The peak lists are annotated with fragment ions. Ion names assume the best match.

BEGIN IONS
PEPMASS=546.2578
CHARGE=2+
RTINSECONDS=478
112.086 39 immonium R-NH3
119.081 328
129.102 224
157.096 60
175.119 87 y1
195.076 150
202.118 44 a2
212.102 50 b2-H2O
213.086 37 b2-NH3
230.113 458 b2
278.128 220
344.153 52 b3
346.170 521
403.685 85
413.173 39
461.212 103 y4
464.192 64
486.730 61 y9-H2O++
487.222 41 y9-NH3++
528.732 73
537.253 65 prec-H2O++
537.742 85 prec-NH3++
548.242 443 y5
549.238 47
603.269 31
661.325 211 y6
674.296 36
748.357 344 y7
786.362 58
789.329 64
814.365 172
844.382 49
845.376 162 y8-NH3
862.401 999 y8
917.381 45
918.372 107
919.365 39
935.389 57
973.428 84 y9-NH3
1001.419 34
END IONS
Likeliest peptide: TQNSLSDNGR (99%)
Modifications: none
Elemental formula: C41H70N16O19
Theoretical neutral mass: 1090.5003 Da
Intensity explained: 57%
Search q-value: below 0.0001
Organism: Akkermansia muciniphila
Precursor neutral mass: 1090.501 Da

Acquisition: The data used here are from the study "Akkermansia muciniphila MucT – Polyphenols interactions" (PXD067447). Sample: Akkermansia muciniphila ATCC BAA-835. Conditions of this sample: strain: MucT (ATCC BAA-835); material: cells; medium: basal medium; treatment: vehicle control; time: 21 h. The digesting enzyme was trypsin. Run on Orbitrap Exploris 480, fragmented with HCD.